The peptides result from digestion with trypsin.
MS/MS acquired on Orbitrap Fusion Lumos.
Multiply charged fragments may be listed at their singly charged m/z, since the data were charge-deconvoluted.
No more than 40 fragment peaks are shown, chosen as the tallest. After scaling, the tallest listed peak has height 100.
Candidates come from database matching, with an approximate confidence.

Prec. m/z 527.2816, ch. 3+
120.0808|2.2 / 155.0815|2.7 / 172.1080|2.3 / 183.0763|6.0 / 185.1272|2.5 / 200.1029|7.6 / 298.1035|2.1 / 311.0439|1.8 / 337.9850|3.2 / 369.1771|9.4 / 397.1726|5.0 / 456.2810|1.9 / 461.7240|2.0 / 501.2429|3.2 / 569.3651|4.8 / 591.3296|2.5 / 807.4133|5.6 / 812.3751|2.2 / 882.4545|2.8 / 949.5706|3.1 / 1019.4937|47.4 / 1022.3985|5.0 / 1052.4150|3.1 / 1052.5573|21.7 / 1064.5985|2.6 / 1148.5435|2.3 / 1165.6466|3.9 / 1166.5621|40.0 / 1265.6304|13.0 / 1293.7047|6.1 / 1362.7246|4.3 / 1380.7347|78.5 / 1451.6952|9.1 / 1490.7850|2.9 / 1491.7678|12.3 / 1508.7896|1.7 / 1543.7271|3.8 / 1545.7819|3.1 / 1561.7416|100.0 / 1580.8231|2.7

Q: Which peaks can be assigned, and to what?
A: 185.1272 y(1)+ +R(+10), 456.2810 y(4)+ +GTL, 569.3651 y(5)+ +L, 949.5706 y(8)+ +R(+10)VD, 1064.5985 y(9)+ +D, 1165.6466 y(10)+ +T, 1293.7047 y(11)+ +Q, 1380.7347 y(12)+ +S, 1508.7896 y(13)+ +Q, 200.1029 b(2)+ +AQ, 1362.7246 y(12)-H2O+, 1490.7850 y(13)-H2O+, 1491.7678 y(13)-NH3+, 183.0763 b(2)-NH3+, 172.1080 a(2)+

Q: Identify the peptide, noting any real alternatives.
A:
- AQSQTDR(+10)VDLGTLR(+10) [99%]